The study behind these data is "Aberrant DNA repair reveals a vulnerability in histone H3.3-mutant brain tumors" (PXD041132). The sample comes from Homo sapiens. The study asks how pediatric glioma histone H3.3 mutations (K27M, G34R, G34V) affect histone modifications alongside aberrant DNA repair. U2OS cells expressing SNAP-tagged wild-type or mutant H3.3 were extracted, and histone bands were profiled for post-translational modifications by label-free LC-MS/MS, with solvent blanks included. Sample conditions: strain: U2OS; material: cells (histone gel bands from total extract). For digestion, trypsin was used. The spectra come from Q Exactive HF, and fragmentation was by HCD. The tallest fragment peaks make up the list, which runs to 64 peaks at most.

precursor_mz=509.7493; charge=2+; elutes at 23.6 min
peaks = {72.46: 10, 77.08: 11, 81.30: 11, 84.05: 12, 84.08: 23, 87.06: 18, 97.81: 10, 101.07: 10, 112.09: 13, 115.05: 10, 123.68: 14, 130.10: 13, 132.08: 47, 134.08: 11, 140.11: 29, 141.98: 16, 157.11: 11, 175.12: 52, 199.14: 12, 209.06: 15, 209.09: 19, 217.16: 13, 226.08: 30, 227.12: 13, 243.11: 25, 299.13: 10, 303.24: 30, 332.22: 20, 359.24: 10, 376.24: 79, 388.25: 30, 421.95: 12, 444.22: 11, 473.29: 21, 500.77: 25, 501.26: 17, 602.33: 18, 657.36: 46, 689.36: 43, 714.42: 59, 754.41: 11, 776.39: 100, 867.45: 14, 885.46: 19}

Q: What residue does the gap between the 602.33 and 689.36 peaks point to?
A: Spacing 87.03 -> serine (S), residue mass 87.03.

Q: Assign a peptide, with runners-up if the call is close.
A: NQSSENK[+56.0262]R, very likely

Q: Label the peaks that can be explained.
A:
175.12 y1
359.24 y2
473.29 y3
602.33 y4
689.36 y5
776.39 y6
243.11 b2
157.11 y1-H2O
444.22 y7-NH3++
226.08 b2-NH3
87.06 a1
84.05 immonium E-H2O
101.07 immonium Q
112.09 immonium R-NH3

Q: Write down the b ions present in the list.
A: b2.

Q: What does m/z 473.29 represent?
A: mz=473.29; ion=y3; description=the last 3 residues (NKR), charge 1+

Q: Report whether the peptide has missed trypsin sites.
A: None present.

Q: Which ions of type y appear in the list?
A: y1, y2, y3, y4, y5 and y6.